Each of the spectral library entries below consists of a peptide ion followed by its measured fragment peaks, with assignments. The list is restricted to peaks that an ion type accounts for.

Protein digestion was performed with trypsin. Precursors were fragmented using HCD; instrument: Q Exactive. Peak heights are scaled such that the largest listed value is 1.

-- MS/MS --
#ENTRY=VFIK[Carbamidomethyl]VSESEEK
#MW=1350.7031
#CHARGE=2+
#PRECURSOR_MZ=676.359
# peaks
1) 102.055 | 0.14 "immonium E"
2) 120.081 | 0.65 "immonium F"
3) 129.103 | 0.77 "y1-H2O"
4) 130.086 | 0.25 "y1-NH3"
5) 147.113 | 0.58 "y1"
6) 219.150 | 0.68 "a2"
7) 247.144 | 1.00 "b2"
8) 258.145 | 0.31 "y2-H2O"
9) 276.155 | 0.36 "y2"
10) 360.231 | 0.08 "b3"
11) 492.230 | 0.20 "y4"
12) 496.749 | 0.40 "y8++"
13) 545.345 | 0.10 "b4"
14) 553.291 | 0.83 "y9++"
15) 621.268 | 0.09 "y5"
16) 626.825 | 0.55 "y10++"
17) 644.418 | 0.24 "b5"
18) 708.306 | 0.60 "y6"
19) 807.373 | 0.80 "y7"
20) 860.488 | 0.10 "b7"
21) 992.495 | 0.63 "y8"
22) 1076.557 | 0.14 "b9"
23) 1105.574 | 0.51 "y9"
24) 1205.600 | 0.11 "b10"
Confidence: high, 90%

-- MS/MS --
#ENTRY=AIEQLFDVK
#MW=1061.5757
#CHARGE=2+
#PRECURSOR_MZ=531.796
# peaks
1) 84.045 | 0.09 "immonium E-H2O"
2) 84.081 | 0.07 "immonium K-NH3"
3) 86.097 | 1.00 "immonium L/I"
4) 101.071 | 0.11 "immonium Q"
5) 102.055 | 0.10 "immonium E"
6) 120.081 | 0.23 "immonium F"
7) 129.102 | 0.11 "y1-H2O"
8) 130.086 | 0.03 "y1-NH3"
9) 147.113 | 0.08 "y1"
10) 157.134 | 0.53 "a2"
11) 185.129 | 0.20 "b2"
12) 215.139 | 0.03 "internal-IE-CO"
13) 235.107 | 0.04 "internal-FD-CO"
14) 240.098 | 0.06 "internal-EQ-H2O"
15) 242.150 | 0.03 "internal-QL"
16) 243.134 | 0.03 "internal-IE"
17) 246.181 | 0.11 "y2"
18) 258.108 | 0.06 "internal-EQ"
19) 263.102 | 0.02 "internal-FD"
20) 353.180 | 0.04 "internal-IEQ-H2O"
21) 361.209 | 0.06 "y3"
22) 371.193 | 0.03 "internal-IEQ"
23) 376.186 | 0.02 "internal-LFD"
24) 508.276 | 0.09 "y4"
25) 621.366 | 0.07 "y5"
26) 732.393 | 0.02 "y6-NH3"
27) 749.420 | 0.05 "y6"
28) 860.455 | 0.03 "y7-H2O"
29) 878.462 | 0.21 "y7"
Confidence: very high, 99%